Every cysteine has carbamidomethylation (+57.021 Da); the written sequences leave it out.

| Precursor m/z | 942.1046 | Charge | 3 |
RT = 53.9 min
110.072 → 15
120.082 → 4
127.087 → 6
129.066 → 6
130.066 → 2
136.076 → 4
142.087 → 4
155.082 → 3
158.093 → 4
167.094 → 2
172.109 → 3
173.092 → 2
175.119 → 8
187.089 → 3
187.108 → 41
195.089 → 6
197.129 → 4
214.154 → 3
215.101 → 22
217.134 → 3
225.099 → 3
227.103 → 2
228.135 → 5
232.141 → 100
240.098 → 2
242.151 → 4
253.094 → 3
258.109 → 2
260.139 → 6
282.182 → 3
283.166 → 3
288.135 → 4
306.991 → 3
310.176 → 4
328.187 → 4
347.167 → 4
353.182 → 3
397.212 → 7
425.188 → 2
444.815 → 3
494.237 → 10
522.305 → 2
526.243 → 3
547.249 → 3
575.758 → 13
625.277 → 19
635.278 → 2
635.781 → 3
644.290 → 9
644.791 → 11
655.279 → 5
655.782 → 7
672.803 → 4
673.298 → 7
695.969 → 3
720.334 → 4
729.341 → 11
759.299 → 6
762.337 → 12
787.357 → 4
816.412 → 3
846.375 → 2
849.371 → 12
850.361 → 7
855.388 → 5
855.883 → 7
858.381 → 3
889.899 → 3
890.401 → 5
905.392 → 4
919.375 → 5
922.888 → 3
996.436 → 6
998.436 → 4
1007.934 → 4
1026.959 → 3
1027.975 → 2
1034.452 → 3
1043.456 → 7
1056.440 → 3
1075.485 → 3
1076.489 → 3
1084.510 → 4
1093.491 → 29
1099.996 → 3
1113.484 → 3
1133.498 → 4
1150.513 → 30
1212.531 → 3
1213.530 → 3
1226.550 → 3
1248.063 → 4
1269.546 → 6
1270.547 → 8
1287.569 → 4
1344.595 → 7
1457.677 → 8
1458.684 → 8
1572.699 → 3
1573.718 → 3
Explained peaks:
110.072,imm. H
120.082,imm. F
127.087,int(GP-CO)
129.066,int(AG)
155.082,int(GP)
158.093,y1-NH3
167.094,int(GH-CO)
175.119,y1
195.089,int(GH)
225.099,int(SH)
232.141,y2
242.151,int(IAG)
253.094,int(HD)
347.167,y3
425.188,y7(2+)
494.237,y4
547.249,y9(2+)
575.758,y10(2+)
625.277,y5
635.278,y11-H2O(2+)
635.781,y11-NH3(2+)
644.290,y11(2+)
644.791,y11(2+) 13C
672.803,y12(2+)
720.334,y13-H2O(2+)
729.341,y13(2+)
762.337,y6
846.375,y15-H2O(2+)
849.371,y7
855.388,y15(2+)
855.883,y15(2+) 13C
996.436,y8
1075.485,y9-H2O
1076.489,y9-H2O 13C
1093.491,y9
1150.513,y10
1270.547,y11-NH3
1287.569,y11
1344.595,y12
1457.677,y13
1458.684,y13 13C
1572.699,y14
Top hit: VLCVQ(+0.98)IAGLCHDLGHGPFSHMFDGR (prob. 75%) / VLCVQIAGLCHDLGHGPFSHMFDGR with an M+1 precursor (prob. 15%)
Either deamidation, or the instrument picked a heavier isotope.
From protein: Deoxynucleoside triphosphate triphosphohydrolase SAMHD1 (SAMHD1, Q9Y3Z3) | Observed mass: 2823.292 Da

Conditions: Sample species: Homo sapiens. Tandem mass spectra were obtained by HCD.